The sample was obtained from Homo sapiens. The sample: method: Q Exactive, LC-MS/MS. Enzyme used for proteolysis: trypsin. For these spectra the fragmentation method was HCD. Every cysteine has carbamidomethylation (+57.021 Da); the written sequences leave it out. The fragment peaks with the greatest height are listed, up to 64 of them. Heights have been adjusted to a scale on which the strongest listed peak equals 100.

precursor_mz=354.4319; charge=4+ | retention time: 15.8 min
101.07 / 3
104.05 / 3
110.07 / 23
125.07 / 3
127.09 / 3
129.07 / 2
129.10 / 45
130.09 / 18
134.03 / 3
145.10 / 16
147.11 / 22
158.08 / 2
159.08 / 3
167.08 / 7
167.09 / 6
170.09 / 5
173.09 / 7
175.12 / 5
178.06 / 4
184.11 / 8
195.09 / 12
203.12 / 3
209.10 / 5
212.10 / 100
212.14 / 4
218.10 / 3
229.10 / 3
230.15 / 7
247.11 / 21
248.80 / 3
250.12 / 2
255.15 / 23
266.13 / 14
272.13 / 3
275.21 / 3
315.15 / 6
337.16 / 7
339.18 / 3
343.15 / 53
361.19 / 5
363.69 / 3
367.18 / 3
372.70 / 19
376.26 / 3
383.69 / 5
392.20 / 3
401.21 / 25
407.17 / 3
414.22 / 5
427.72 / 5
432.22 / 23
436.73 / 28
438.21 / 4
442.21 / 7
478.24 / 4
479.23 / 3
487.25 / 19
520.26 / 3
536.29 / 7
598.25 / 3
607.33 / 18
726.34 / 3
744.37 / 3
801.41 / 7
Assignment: PNMVTAGHACTKK, 0.99
Theoretical neutral mass: 1413.6857 Da; Error: +9.0 ppm; Matched intensity: 78%; Protein match: Fructose-bisphosphate aldolase B (ALDOB, P05062); Organism: Homo sapiens; Residues the ladder does not order: P1-N2
Fragment annotation: y1 +K (147.11), y2 +K (275.21), y3 +T (376.26), y4 +C (536.29), y5 +A (607.33), y6 2+ +H (372.70), y6 3+ (248.80), y7 +G (801.41), y7 2+ (401.21), y8 2+ +A (436.73), y9 2+ +T (487.25), b2 +PN (212.10), b3 +M (343.15), b4 +V (442.21), y1-H2O (129.10), y1-NH3 (130.09), y6-H2O 2+ (363.69), y7-H2O 2+ (392.20), y8-H2O 2+ (427.72), y9-H2O 2+ (478.24), a2 (184.11), a3 (315.15), a4 (414.22), internal AG-CO (101.07), internal AG (129.07), internal TA-CO (145.10), internal GH-CO (167.09), internal TA (173.09), internal GH (195.09), internal HA (209.10), internal TK-H2O (212.14), internal TK (230.15), internal AGH (266.13), internal AGHA (337.16), internal TAGH (367.18), immonium M (104.05), immonium H (110.07)